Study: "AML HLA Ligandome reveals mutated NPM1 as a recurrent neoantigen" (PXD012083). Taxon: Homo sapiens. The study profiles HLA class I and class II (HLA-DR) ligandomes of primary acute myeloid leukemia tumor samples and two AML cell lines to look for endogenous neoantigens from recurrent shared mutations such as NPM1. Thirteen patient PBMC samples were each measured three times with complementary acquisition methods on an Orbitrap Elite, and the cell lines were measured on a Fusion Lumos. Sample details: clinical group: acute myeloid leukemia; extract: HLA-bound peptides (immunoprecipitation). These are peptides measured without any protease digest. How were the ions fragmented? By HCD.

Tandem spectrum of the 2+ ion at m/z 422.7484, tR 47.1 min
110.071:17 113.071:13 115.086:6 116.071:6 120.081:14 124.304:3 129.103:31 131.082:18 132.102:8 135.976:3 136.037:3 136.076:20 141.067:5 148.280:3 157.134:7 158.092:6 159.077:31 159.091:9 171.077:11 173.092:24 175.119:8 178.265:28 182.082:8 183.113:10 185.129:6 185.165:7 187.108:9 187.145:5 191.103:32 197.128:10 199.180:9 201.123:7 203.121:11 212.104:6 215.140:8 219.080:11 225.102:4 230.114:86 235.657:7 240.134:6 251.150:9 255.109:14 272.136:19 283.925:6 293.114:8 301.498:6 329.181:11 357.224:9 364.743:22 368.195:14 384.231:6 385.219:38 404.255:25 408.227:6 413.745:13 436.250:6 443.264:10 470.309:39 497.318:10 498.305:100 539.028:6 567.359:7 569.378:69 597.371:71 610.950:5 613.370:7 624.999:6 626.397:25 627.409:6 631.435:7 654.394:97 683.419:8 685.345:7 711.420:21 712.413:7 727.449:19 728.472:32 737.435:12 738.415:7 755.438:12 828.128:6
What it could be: {"DRLIVGTA": 0.99}
Elemental formula: C36H65N11O12 | Matched intensity: 58% | Bond coverage: 6 of 7 | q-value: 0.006 | Species: Homo sapiens | Observed mass: 843.482 Da | Residues whose order the peaks leave open: D1-R2
Fragment annotation: [(191.103, "y2"), (272.136, "b2"), (385.219, "b3"), (498.305, "b4"), (597.371, "b5"), (654.394, "b6"), (755.438, "b7"), (173.092, "y2-H2O"), (230.114, "y3-H2O"), (329.181, "y4-H2O"), (255.109, "b2-NH3"), (368.195, "b3-NH3"), (737.435, "b7-H2O"), (738.415, "b7-NH3"), (357.224, "a3"), (470.309, "a4"), (569.378, "a5"), (626.397, "a6"), (727.449, "a7"), (413.745, "prec-H2O²⁺"), (131.082, "int. GT-CO"), (141.067, "int. GT-H2O"), (159.077, "int. GT")]